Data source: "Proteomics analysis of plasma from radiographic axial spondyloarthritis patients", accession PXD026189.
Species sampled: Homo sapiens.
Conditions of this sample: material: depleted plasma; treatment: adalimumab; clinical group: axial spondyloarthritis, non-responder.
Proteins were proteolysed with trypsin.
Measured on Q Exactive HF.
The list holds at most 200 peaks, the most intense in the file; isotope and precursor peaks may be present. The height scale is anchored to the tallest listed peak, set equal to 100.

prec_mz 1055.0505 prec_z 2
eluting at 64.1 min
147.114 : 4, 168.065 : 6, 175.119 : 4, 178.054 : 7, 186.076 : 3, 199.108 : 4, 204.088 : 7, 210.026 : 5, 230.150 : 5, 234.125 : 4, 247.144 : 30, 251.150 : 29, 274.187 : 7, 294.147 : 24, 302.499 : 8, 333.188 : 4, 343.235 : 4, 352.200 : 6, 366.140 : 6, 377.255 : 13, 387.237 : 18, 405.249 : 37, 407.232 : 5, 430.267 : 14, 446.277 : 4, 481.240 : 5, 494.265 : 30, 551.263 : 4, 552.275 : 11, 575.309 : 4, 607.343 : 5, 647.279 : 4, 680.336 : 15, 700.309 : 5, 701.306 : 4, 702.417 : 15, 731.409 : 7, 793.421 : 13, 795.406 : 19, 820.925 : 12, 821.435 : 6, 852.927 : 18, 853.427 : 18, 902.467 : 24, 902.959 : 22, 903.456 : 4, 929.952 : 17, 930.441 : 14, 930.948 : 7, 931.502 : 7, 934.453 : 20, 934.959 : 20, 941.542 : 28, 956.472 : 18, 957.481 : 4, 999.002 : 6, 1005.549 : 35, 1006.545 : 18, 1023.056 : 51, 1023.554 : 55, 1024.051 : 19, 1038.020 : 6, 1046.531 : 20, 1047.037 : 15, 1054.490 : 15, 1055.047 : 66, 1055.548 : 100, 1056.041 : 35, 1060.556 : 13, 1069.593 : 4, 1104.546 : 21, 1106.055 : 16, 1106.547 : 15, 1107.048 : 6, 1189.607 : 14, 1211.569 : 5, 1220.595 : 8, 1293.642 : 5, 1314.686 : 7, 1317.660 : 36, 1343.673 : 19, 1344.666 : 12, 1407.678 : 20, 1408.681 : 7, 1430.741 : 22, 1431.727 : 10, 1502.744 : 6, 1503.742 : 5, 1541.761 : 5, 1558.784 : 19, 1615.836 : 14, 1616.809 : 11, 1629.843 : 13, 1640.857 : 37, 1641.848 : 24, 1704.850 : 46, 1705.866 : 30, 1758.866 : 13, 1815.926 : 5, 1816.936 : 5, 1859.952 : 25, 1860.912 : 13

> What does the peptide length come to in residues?
Peptide length = 18 residues.

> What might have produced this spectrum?
KIYPTVNC(cam)QPLGMISLM(ox)K, probability 99%

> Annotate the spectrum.
y1 (147.11); y2-CH4SO (230.15); y2 (294.15); y3-CH4SO (343.24); a3 (377.26); b3-H2O (387.24); b3 (405.25); y3 (407.23); y4-CH4SO (430.27); y4 (494.27); y5 (607.34); internal PTVNC(cam)Q (700.31); internal PTVNC(cam)Q 13C (701.31); b6 (702.42); y7-CH4SO (731.41); y7 (795.41); y15-CH4SO^2 (820.93); y15^2 (852.93); y15^2 13C (853.43); y16^2 (934.45); y16^2 13C (934.96); y9-CH4SO (941.54); y9 (1005.55); y9 13C (1006.55); precursor-CH4SO^2 (1023.06); precursor-CH4SO^2 13C (1023.55); precursor-CH4SO^2 13C2 (1024.05); precursor-NH3^2 (1046.53); precursor-NH3^2 13C (1047.04); precursor^2 (1055.05); precursor^2 13C (1055.55); precursor^2 13C2 (1056.04); b9 (1104.55); y11 (1293.64); b11 (1314.69); y12-CH4SO (1343.67); y12-CH4SO 13C (1344.67); y12 (1407.68); y12 13C (1408.68); b13 (1502.74); b13 13C (1503.74); b14 (1615.84); y15-CH4SO (1640.86); y15-CH4SO 13C (1641.85); y15 (1704.85); y15 13C (1705.87); b16 (1815.93); b16 13C (1816.94)

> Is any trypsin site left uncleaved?
Missed cleavage count: 1; located after K1.

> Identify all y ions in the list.
y1, y2, y3, y4, y5, y7, y9, y11, y12, y15 and y16.

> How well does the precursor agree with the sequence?
The theoretical m/z is 1055.0489, which gives an error of +1.5 ppm.

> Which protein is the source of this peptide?
Kininogen-1 (KNG1, P01042), residues 363 to 380.